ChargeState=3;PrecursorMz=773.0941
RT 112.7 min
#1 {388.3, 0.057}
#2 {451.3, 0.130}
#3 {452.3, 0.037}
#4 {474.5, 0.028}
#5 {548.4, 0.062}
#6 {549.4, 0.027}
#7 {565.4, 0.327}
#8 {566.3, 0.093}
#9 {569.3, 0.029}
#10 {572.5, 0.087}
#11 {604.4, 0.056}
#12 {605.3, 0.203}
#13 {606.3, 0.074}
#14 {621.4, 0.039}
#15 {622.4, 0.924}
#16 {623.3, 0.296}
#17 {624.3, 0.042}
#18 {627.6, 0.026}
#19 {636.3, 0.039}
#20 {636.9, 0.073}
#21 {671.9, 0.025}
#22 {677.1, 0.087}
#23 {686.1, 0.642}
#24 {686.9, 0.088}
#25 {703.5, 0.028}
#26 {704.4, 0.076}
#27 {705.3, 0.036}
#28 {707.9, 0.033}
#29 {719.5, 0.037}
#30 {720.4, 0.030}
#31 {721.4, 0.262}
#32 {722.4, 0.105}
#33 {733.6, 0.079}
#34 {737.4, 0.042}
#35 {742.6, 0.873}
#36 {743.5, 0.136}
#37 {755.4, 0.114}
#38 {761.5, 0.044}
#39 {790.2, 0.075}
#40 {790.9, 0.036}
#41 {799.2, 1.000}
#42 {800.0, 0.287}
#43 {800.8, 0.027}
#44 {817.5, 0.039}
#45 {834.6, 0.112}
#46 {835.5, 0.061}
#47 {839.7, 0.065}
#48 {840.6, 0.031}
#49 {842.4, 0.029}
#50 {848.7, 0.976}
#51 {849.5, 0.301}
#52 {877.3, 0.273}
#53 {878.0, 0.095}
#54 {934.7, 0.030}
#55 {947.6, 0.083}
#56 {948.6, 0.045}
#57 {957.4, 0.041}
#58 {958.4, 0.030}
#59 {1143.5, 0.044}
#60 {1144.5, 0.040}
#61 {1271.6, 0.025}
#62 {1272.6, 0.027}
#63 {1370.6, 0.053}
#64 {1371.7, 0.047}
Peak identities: y1 +K(tmtpro) = 451.3, y2 +N = 565.4, y3 +G = 622.4, y4 +V = 721.4, y5 +L = 834.6, y6 +L = 947.6, b2 +(tmtpro)-TY = 569.3, b4 +SW = 842.4, b5 +D = 957.4, b7 +N(deam)A = 1143.5, b7^2 = 572.5, b8 +Q = 1271.6, b8^2 = 636.3, b9 +V = 1370.6, b9^2 = 686.1, b10^2 +L = 742.6, b11^2 +L = 799.2, b12^2 +V = 848.7, b13^2 +G = 877.3, y2-NH3 = 548.4, y3-H2O = 604.4, y3-NH3 = 605.3, y4-H2O = 703.5, y4-NH3 = 704.4, y5-NH3 = 817.5, b9-H2O^2 = 677.1, y1 iso1 = 452.3, y2-NH3 iso1 = 549.4, y2 iso1 = 566.3, y3-NH3 iso1 = 606.3, y4-NH3 iso1 = 705.3, y4 iso1 = 722.4, y5 iso1 = 835.5, y6 iso1 = 948.6, b5 iso1 = 958.4, b7 iso1 = 1144.5, b9 iso1 = 1371.7
Proposed peptides: {"(tmtpro)-TYSWDN(deam)AQVLLVGNK(tmtpro)": "90%"}
Elemental formula: C93[13C]14H167N21[15N]4O31; Calculated monoisotopic mass: 2316.2611 Da; Precursor mass error: -0.3 ppm; Share of listed intensity explained: 77%; Bonds covered: 11 of 14; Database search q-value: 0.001; Order taken from the database: T1-Y2, S3-W4, N6-A7

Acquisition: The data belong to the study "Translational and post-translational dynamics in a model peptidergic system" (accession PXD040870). Species sampled: Rattus norvegicus. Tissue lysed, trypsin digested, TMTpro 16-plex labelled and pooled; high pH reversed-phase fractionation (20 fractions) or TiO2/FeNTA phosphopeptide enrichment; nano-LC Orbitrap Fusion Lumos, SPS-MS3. Cleavage enzyme: trypsin. Peptides were fragmented with CID and the spectra were recorded on Orbitrap Fusion Lumos. The fragment scans are low resolution (about ±0.5 m/z).